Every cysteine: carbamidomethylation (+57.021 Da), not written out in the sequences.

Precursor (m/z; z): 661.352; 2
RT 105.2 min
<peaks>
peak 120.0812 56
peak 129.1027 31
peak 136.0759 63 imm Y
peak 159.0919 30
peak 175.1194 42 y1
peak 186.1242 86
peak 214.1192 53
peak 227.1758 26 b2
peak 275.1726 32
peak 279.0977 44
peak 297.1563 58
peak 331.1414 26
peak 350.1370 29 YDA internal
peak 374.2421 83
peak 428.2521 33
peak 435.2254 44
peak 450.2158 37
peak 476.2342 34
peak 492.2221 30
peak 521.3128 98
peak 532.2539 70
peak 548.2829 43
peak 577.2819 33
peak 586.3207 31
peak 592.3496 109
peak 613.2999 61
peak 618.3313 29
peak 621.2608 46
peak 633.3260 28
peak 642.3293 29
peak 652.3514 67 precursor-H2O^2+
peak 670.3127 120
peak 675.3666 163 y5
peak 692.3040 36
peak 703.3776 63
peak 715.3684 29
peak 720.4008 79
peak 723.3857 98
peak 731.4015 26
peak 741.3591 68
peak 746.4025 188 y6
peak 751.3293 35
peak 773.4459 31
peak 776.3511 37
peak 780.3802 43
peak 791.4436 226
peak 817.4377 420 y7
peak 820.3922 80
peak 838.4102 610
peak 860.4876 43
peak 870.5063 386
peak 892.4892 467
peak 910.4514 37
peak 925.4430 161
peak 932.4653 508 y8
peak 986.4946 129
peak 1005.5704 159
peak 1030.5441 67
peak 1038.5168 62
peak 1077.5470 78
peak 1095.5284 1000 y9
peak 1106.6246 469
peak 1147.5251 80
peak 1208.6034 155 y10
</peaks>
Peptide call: ILYDAACLVQR 99%
Modified residues: only the fixed ones; Monoisotopic mass: 1320.6860 Da; Share of listed intensity explained: 35%; Measured neutral mass: 1320.689 Da
Apparently also in the isolation window: FSGWYDADLSPAGHEEAK, charge 3, m/z 660.63; its peaks: y4 = 476.2342; y5 = 613.2999; y6 = 670.3127; y7 = 741.3591; y8 = 838.4102; y9 = 925.4430

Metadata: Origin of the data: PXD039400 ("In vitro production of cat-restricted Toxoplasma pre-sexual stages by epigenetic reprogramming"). Organisms in this study: Homo sapiens and Toxoplasma gondii RH. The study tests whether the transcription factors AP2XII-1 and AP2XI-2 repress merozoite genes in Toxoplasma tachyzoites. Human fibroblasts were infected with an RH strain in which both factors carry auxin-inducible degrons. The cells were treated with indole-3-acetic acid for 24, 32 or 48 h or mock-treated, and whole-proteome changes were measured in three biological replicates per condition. The sample: strain: RH AP2XII-1 mAID / AP2XI-2 mAID; material: infected human foreskin fibroblast cells; genotype: AP2XII-1 and AP2XI-2 conditional double knockdown (auxin-inducible degron); treatment: indole-3-acetic acid (AP2 depletion); time: 48 h; medium: DMEM with 10% fetal bovine serum. Protease: trypsin. Data were collected on Q Exactive HF.